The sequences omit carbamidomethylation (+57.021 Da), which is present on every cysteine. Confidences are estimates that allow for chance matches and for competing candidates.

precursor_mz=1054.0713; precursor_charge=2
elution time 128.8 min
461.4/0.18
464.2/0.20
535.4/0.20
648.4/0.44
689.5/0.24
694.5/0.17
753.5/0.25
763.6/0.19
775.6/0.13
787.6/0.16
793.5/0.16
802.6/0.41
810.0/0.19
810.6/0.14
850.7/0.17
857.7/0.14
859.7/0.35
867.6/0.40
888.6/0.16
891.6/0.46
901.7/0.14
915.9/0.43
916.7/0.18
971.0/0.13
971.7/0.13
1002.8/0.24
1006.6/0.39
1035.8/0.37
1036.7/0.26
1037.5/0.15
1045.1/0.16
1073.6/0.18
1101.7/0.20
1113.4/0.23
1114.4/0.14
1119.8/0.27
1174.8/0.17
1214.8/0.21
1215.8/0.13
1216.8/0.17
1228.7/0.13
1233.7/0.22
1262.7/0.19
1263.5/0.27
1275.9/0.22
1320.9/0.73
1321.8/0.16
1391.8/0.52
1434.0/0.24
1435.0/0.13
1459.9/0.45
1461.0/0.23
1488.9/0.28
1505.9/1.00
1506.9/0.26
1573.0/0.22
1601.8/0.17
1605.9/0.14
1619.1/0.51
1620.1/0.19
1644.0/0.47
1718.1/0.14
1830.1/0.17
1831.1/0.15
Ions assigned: y3 464.2, y4 535.4, y5 648.4, y6 763.6, y7 891.6, y8 1006.6, y9 1119.8, y10 1233.7, y11 1320.9, y12 1391.8, y13 1505.9, y13²⁺ 753.5, y14 1619.1, y14²⁺ 810.0, y15 1718.1, y15²⁺ 859.7, y16 1831.1, b7 787.6, b10 1101.7, b11 1216.8, b13 1459.9, b14 1573.0, b15 1644.0, b16 1830.1, y15-H2O²⁺ 850.7, b8-NH3 857.7, a4 461.4, y16²⁺ or b16²⁺ 915.9, parent-H2O²⁺ 1045.1, y11 isotope 1321.8, b13 isotope 1461.0, y13 isotope 1506.9, y14 isotope 1620.1
Proposed peptide: YLLVINASNIDKDLAWMK
How sure: confident
Mods: none
Monoisotopic mass: 2106.1183 Da
Precursor error: +4.6 ppm
Explained intensity: 61%
Bonds covered: 15 of 17
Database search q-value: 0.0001

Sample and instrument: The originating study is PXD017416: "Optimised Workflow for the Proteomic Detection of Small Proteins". Biological source: Bacillus subtilis subsp. subtilis str. 168. The sample: strain: 168 trp+; material: cells; extract: trypsin digest; method: LTQ Orbitrap Elite, CID. Proteolytic enzyme: trypsin. Tandem mass spectra were obtained by CID. The fragment scans are low resolution (about ±0.5 m/z).